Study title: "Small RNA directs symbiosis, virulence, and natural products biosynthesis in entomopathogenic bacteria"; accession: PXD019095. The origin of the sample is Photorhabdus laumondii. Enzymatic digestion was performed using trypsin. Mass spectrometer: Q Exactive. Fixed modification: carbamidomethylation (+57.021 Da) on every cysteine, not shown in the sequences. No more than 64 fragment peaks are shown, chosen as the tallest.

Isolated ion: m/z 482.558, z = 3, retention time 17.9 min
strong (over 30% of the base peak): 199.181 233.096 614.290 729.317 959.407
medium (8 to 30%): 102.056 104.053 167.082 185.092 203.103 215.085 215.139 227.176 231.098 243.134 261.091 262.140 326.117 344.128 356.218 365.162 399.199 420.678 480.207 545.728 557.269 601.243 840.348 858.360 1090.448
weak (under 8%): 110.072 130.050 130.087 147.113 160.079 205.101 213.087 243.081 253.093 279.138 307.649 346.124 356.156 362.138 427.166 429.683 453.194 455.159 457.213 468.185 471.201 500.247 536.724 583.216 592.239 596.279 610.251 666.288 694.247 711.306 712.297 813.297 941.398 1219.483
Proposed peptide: IIEMTEN(deam)GGTHDK (0.99)
Modifications: deamidation on N7
Formula: C59H96N16O24S
Calculated mass: 1444.6504 Da
Bond coverage: 11 of 12
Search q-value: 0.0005
Protein match: 3-hydroxydecanoyl-[acyl-carrier-protein] dehydratase (fabA, Q7MB46)
Species: Photorhabdus laumondii
Observed mass: 1444.652 Da
Stretches of unproven order: none
Explained peaks:
199.181	a2
729.317	y7
233.096	internal MT
959.407	y9
614.290	y6
227.176	b2
243.134	internal IE
858.360	y8
102.056	imm E
344.128	internal EMT-H2O
215.139	internal IE-CO
840.348	y8-H2O
231.098	internal TE
1090.448	y10
601.243	y11-H2O(2+)
399.199	y3
261.091	internal EM
203.103	internal TE-CO
262.140	y2
356.218	b3
420.678	y8-H2O(2+)
365.162	y7(2+)
104.053	imm M
480.207	y9(2+)
557.269	y5
215.085	internal MT-H2O
545.728	y10(2+)
243.081	internal EM-H2O
307.649	y6(2+)
147.113	y1
711.306	y7-H2O
941.398	y9-H2O
213.087	internal TE-H2O
712.297	y7-NH3
610.251	y11(2+)
362.138	internal EMT
205.101	internal MT-CO
471.201	y9-H2O(2+)
500.247	y4
346.124	internal TEN(deam)
536.724	y10-H2O(2+)
253.093	internal HD
429.683	y8(2+)
110.072	imm H
356.156	y7-H2O(2+)
130.087	y1-NH3
596.279	y6-H2O
1219.483	y11
279.138	y5(2+)